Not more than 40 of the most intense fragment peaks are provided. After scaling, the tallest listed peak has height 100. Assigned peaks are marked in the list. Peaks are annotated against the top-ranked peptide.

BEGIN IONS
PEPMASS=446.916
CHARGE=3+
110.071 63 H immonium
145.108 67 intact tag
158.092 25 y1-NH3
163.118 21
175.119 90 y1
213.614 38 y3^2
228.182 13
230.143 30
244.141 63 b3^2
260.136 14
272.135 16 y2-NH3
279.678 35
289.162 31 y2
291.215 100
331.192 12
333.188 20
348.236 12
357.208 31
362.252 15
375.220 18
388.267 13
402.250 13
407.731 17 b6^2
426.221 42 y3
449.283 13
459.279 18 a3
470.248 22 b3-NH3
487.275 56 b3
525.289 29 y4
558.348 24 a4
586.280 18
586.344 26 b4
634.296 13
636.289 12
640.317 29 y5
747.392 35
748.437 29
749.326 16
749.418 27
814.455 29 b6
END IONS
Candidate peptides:
  [iTRAQ4plex]-RGEVIDVHNR | high, 99%
Mods: an iTRAQ 4-plex tag on the N-terminus; Theoretical neutral mass: 1337.7286 Da; Matched intensity: 57%; Bonds covered: 7 of 9; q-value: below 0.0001; Protein: Golgi-associated RAB2B interactor protein 3 (Garin3, Q5STT6); Location: 64-73; Measured neutral mass: 1337.726 Da; Order not shown by the fragments: R1-E3

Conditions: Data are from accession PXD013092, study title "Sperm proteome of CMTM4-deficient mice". The analysed material came from Mus musculus. The sample: material: sperm; itraq mix: Cmtm4 knockout and wild type. Proteolysis was carried out with trypsin. Instrument for these spectra: Q Exactive.